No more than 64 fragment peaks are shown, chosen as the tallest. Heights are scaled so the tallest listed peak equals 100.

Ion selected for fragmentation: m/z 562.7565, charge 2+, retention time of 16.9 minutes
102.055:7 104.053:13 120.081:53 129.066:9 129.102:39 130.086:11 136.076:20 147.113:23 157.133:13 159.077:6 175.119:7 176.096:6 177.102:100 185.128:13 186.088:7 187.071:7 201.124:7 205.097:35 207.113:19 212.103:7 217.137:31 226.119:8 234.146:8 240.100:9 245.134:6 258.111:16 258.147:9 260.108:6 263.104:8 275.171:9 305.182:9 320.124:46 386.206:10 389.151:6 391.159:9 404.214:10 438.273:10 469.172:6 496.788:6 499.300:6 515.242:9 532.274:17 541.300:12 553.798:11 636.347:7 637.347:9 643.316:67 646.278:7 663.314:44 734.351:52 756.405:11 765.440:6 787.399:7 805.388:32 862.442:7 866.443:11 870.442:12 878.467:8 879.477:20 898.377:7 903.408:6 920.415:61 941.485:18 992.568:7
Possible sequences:
1. GFDAAMQEQK [very high, 99%]
Formula: C47H73N13O17S; Calculated monoisotopic mass: 1123.4968 Da; Cleavages seen: 8 of 9; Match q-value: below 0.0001; Protein: Alanine--tRNA ligase (alaS, F0RBR1); Taxon: Cellulophaga lytica; Order taken from the database: G1-F2
Annotation: 147.113 [y1] | 275.171 [y2] | 404.214 [y3] | 532.274 [y4] | 663.314 [y5] | 734.351 [y6] | 805.388 [y7] | 920.415 [y8] | 205.097 [b2] | 320.124 [b3] | 391.159 [b4] | 129.102 [y1-H2O] | 130.086 [y1-NH3] | 258.147 [y2-NH3] | 386.206 [y3-H2O] | 515.242 [y4-NH3] | 177.102 [a2] | 159.077 [int DA-CO] | 187.071 [int DA] | 240.100 [int QE-H2O] | 258.111 [int QE] | 260.108 [int MQ] | 263.104 [int FD] | 389.151 [int MQE] | 102.055 [E immonium] | 104.053 [M immonium] | 120.081 [F immonium]
Likely also present: ALANLPENQR [z=2] - 175.119 [y1] | 185.128 [b2] | 643.316 [y5] | 756.405 [y6] | 870.442 [y7] | 941.485 [y8]

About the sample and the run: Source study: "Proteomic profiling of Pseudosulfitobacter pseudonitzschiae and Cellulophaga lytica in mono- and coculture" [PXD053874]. Species in the dataset: Cellulophaga lytica and Pseudosulfitobacter pseudonitzschiae. Enzymatic digestion was performed using trypsin. For these measurements the instrument was Orbitrap Exploris 480 and fragmentation was done by HCD.